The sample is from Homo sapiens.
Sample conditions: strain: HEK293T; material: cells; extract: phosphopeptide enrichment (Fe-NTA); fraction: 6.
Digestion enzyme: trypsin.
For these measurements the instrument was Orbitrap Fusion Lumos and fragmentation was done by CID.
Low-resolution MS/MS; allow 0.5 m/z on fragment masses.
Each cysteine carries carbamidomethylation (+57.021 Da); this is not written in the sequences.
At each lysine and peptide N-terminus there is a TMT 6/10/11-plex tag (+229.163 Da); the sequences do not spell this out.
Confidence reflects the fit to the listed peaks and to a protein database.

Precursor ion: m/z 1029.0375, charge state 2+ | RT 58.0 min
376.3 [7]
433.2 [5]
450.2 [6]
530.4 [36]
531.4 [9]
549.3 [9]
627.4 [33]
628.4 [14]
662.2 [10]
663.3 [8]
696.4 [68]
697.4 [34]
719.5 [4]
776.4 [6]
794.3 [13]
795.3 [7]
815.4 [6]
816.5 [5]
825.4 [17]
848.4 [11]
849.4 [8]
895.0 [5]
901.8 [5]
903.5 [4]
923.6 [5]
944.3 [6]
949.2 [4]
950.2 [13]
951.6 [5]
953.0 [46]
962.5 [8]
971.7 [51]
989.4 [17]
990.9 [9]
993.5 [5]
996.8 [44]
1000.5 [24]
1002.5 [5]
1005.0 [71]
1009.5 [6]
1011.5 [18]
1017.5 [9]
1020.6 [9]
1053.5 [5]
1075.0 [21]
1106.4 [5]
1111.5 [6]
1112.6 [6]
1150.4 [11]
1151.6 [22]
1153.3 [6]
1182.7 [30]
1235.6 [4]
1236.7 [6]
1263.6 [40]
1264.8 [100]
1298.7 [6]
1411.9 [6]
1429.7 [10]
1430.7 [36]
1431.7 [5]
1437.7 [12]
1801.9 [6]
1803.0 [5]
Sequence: GYVLGETSNLPS[+79.9663]PGK, probability 0.99
Mods: phosphorylation on S12
Formula: C83[13C]8H148N19[15N]2O30P
Mass error: -2.1 ppm
Matched intensity: 25%
Organism: Homo sapiens
Peak identities:
376.3 → y1
433.2 → y2
530.4 → y3
794.3 → y5
450.2 → b2
549.3 → b3
662.2 → b4
719.5 → b5
848.4 → b6
1150.4 → b9
1263.6 → b10
696.4 → y5-H3PO4
776.4 → y5-H2O
923.6 → y7-H3PO4
1111.5 → y9-H3PO4
1429.7 → b12-H3PO4
1235.6 → a10
795.3 → y5+i